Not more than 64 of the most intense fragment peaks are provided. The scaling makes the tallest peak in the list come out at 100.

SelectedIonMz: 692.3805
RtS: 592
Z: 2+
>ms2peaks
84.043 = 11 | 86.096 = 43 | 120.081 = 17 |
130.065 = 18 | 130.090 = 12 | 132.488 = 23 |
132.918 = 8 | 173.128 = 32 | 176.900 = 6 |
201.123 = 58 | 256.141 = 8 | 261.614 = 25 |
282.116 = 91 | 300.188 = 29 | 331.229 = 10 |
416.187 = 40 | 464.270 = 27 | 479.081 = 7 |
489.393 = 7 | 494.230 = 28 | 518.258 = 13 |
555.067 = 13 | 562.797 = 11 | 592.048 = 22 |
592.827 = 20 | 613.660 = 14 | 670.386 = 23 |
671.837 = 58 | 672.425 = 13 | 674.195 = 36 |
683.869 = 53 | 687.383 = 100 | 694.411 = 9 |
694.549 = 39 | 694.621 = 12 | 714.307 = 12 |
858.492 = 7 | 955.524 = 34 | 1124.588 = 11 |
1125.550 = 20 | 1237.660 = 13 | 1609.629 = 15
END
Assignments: 331.229: y3 | 672.425: y6 | 858.492: y8 | 955.524: y9 | 201.123: b2 | 300.188: b3 | 1124.588: b11 | 562.797: b11(2+) | 1237.660: b12 | 518.258: b10-H2O(2+) | 173.128: a2 | 683.869: precursor-NH3(2+) | 86.096: immonium L/I
Match: TVVEPADRNAAIK (99%)
Monoisotopic mass: 1382.7518 Da
Mass error: -3.8 ppm
Explained intensity: 31%
Backbone bonds with an ion: 8 of 12
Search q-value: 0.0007
Neutral mass: 1382.746 Da
Order not shown by the fragments: T1-V2, A6-D7, R8-A10

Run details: The sample was digested using trypsin. Fragmentation technique: CID.